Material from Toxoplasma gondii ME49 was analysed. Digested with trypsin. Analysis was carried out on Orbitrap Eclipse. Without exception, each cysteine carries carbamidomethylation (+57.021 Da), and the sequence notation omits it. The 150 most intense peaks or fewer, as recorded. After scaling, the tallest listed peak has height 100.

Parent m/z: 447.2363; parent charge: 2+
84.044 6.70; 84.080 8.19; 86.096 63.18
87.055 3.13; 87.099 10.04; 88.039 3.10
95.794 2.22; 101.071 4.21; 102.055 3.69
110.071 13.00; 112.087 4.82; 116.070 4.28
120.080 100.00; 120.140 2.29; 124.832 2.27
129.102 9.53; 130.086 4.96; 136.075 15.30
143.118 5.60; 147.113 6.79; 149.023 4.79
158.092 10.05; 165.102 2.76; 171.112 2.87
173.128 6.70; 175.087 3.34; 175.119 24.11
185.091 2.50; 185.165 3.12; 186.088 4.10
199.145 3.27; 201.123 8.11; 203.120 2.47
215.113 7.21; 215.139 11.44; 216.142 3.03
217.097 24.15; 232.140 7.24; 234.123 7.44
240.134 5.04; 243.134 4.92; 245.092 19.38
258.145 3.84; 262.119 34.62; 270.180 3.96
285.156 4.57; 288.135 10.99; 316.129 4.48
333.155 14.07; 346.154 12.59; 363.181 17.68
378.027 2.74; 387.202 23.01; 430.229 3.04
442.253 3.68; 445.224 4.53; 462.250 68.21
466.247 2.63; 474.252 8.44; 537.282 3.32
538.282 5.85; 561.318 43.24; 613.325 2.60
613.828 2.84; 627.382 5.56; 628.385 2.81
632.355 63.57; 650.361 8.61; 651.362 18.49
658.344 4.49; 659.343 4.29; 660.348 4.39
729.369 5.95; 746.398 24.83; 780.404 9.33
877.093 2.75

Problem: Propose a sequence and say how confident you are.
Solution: {"FNAVVMGR": "99%"}

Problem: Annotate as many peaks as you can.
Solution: 87.055 Imm-N, 112.087 Imm-R-NH3, 120.080 Imm-F, 143.118 internal AV-CO, 158.092 y1-NH3, 171.112 internal AV, 175.119 y1, 186.088 internal NA, 199.145 internal VV, 215.113 y2-NH3, 232.140 y2, 234.123 a2, 245.092 b2-NH3, 262.119 b2, 270.180 internal AVV, 285.156 internal NAV, 288.135 internal VMG, 316.129 b3-NH3, 333.155 b3, 346.154 y3-NH3, 363.181 y3, 445.224 y4-NH3, 462.250 y4, 561.318 y5, 632.355 y6, 729.369 y7-NH3, 746.398 y7

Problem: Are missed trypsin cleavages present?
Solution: Count: 0.

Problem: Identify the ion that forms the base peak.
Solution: What appears at m/z 120.080 is Imm-F, namely the immonium ion of phenylalanine.